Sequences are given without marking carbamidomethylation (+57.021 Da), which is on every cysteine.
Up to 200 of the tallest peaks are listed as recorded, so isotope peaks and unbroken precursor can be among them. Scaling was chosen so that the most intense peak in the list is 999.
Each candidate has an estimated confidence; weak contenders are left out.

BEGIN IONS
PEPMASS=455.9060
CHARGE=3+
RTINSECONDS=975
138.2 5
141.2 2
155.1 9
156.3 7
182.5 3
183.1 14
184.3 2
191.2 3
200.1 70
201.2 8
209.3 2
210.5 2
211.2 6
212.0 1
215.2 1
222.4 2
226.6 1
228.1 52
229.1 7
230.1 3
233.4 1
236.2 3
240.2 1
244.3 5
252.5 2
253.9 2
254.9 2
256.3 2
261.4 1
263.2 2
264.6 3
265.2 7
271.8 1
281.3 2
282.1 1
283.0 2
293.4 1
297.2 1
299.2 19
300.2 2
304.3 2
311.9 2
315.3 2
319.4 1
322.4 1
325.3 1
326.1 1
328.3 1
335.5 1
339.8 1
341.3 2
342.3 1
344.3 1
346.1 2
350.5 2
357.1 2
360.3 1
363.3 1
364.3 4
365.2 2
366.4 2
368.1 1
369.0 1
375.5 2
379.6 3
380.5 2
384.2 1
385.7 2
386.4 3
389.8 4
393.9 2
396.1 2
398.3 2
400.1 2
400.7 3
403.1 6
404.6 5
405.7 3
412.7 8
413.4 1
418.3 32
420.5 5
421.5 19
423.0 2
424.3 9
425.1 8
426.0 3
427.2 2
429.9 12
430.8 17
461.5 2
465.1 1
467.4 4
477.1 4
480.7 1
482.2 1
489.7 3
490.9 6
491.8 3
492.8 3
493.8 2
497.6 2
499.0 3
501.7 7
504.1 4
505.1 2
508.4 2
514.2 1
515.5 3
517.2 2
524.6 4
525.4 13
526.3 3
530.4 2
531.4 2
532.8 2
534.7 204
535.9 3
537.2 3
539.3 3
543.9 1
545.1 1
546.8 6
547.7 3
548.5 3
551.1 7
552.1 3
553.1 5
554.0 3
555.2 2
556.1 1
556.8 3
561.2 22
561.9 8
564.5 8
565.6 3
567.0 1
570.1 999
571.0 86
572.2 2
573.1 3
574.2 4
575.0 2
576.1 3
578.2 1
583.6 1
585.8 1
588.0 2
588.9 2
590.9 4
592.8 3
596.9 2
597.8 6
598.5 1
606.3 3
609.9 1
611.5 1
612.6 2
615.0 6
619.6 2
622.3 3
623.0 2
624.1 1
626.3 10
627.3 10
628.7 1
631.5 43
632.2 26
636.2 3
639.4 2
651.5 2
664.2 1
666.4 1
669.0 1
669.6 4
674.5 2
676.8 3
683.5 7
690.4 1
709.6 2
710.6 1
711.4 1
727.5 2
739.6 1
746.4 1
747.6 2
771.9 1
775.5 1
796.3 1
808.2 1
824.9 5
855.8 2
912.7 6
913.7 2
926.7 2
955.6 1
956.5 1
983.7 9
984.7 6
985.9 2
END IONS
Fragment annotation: 200.1 (a2), 228.1 (b2), 418.3 (y11^3), 534.7 (y9^2), 570.1 (y10^2)
Potential peptides: {"NLASRPYSLHAH": "80%"}
Precursor neutral mass: 1364.696 Da

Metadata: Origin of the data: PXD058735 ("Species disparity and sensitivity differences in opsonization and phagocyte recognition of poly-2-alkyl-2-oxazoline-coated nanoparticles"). The study compares how serum proteins from mouse, pig and human coat (opsonize) polystyrene nanoparticles carrying poly-2-methyl-2-oxazoline or poly-2-ethyl-2-oxazoline, and how this affects uptake by phagocytes. Nanoparticle-bound proteins were identified by label-free, TMT and gel-band proteomics under conditions such as divalent cations, chelators or GlcNAc. Only one run is deposited. The peptides result from digestion with trypsin. MS instrument: LTQ Orbitrap | fragmentation: CID. Fragment m/z values are accurate only to about 0.5.